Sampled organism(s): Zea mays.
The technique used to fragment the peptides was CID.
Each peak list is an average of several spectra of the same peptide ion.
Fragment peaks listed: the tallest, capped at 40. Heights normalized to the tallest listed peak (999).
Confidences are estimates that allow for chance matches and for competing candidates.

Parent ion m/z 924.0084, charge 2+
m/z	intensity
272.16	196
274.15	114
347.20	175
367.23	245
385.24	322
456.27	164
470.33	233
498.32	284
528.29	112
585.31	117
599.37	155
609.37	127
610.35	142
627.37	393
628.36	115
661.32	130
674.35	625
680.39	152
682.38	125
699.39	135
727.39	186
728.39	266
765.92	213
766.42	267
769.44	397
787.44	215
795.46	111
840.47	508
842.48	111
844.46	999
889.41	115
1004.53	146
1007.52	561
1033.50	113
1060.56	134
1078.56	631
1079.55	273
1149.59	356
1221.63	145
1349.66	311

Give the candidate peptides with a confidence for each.
GLTLIEAAAYGLPMVATR
Est. probability: 0.99

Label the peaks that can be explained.
b3	272.16
y3	347.20
b4-H2O	367.23
b4	385.24
a5	470.33
b5	498.32
a6	599.37
b6	627.37
y6	674.35
b7-H2O	680.39
b8	769.44
y7	787.44
b9	840.47
y8	844.46
y9	1007.52
b11	1060.56
y10	1078.56
y10 13C	1079.55
y11	1149.59
y13	1349.66

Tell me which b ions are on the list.
b3, b4, b5, b6, b8, b9 and b11.